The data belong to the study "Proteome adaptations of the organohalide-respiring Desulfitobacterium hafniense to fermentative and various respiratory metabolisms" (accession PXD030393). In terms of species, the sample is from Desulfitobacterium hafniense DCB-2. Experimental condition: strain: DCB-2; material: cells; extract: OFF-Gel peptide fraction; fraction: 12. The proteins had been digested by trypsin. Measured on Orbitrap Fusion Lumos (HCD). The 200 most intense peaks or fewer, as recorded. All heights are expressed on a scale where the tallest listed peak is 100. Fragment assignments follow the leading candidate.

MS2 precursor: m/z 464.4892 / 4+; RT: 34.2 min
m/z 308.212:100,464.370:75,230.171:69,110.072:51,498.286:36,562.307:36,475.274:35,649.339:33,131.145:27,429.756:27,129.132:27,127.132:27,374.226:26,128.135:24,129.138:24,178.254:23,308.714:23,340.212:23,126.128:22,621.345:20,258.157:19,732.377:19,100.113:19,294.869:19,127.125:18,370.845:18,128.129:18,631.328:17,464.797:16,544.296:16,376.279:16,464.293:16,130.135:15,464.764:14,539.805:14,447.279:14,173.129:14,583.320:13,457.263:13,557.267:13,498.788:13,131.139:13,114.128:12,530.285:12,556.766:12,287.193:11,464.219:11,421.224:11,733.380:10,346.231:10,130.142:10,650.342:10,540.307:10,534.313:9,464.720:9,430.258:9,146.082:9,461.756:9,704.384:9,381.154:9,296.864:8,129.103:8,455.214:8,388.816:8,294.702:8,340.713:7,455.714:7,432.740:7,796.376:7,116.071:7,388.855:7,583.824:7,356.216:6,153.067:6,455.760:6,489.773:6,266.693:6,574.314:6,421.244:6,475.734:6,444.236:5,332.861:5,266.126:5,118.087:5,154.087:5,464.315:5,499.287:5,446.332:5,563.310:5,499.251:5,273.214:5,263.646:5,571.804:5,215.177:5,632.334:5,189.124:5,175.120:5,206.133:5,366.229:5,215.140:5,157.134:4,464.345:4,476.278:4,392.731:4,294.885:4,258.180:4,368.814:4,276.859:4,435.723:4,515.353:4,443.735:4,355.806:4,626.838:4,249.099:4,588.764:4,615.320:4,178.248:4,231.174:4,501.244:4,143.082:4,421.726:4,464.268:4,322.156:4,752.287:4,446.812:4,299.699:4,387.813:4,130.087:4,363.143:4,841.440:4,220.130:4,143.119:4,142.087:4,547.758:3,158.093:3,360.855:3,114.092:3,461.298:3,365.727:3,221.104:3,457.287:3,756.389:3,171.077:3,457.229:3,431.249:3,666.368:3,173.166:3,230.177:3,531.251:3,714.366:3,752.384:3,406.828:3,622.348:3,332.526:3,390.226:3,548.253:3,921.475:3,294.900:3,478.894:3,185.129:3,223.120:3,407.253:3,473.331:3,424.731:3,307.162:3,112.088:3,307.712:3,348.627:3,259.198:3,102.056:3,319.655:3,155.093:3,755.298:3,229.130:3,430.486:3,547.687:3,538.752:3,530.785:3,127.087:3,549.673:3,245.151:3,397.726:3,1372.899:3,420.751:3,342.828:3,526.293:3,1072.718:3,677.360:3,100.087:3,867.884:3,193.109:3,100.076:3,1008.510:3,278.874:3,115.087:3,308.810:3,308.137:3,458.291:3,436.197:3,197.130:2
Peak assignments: 376.279 y(1) +K(tmt), 266.693 y(2)^2 +R, 340.212 y(3)^2 +M(ox), 397.726 y(4)^2 +D, 461.756 y(5)^2 +Q, 530.285 y(6)^2 +H, 287.193 b(1) +(tmt)-G, 374.226 b(2) +S, 475.274 b(3) +T, 562.307 b(4) +S, 649.339 b(5) +S, 796.376 b(6) +M(ox), 531.251 b(8)^2 +HQ, 588.764 b(9)^2 +D, 515.353 y(2)-NH3, 258.180 y(2)-NH3^2, 308.212 y(3)-CH4SO^2, 365.727 y(4)-CH4SO^2, 429.756 y(5)-CH4SO^2, 498.286 y(6)-CH4SO^2, 356.216 b(2)-H2O, 457.263 b(3)-H2O, 544.296 b(4)-H2O, 631.328 b(5)-H2O, 732.377 b(6)-CH4SO, 259.198 a(1), 346.231 a(2), 447.279 a(3), 534.313 a(4), 621.345 a(5), 381.154 int HQD, 110.072 imm(H), 112.088 imm(R-NH3), 230.171 tag ion, 126.128 reporter ion, 127.125 reporter ion, 127.132 reporter ion, 128.129 reporter ion, 128.135 reporter ion, 129.132 reporter ion, 129.138 reporter ion, 130.135 reporter ion, 130.142 reporter ion, 131.139 reporter ion, 131.145 reporter ion, 231.174 tag ion 13C, 308.714 y(3)-CH4SO^2 13C, 340.713 y(3)^2 13C, 430.258 y(5)-CH4SO^2 13C, 476.278 b(3) 13C, 498.788 y(6)-CH4SO^2 13C, 499.287 y(6)-CH4SO^2 13C2, 530.785 y(6)^2 13C, 563.310 b(4) 13C, 622.348 a(5) 13C, 632.334 b(5)-H2O 13C, 650.342 b(5) 13C, 733.380 b(6)-CH4SO 13C
Ranked matches:
* (tmt)-GSTSSM(ox)HQDM(ox)RK(tmt), 0.99
Chemical formula: C68[13C]8H129N21[15N]2O26S2; Theoretical neutral mass: 1853.9130 Da; Precursor mass error: +7.9 ppm; Bonds covered: 11 of 11